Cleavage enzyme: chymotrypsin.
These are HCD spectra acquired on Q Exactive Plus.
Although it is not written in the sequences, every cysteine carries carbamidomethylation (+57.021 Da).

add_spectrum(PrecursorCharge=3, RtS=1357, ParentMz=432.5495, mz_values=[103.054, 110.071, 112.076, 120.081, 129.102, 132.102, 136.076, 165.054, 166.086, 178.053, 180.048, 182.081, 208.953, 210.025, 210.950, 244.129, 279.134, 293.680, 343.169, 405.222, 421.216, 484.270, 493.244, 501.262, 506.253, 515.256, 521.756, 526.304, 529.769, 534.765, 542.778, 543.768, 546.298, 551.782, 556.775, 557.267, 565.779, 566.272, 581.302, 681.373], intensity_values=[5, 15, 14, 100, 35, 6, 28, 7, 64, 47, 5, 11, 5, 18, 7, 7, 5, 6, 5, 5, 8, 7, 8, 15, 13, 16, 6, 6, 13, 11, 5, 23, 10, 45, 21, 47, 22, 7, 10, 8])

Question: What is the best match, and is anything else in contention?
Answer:
1. ARDVDQRSTTF (99%)

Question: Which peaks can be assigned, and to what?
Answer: 120.08 [F immonium] | 166.09 [y1] | 279.13 [b5++] | 343.17 [b3] | 421.22 [b7++] | 506.25 [b9-H2O++] | 515.26 [b9++] | 556.78 [b10-H2O++] | 557.27 [b5] | 565.78 [b10++]

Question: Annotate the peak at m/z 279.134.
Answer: Peak m/z 279.134 -> b5++: the first 5 residues (ARDVD), charge 2+.

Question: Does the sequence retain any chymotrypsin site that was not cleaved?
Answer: The peptide contains none.

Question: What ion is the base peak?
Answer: The peak at m/z 120.081 is F immonium: the immonium ion of phenylalanine.

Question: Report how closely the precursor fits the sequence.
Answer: Computed m/z 432.5495, giving +0.1 ppm error.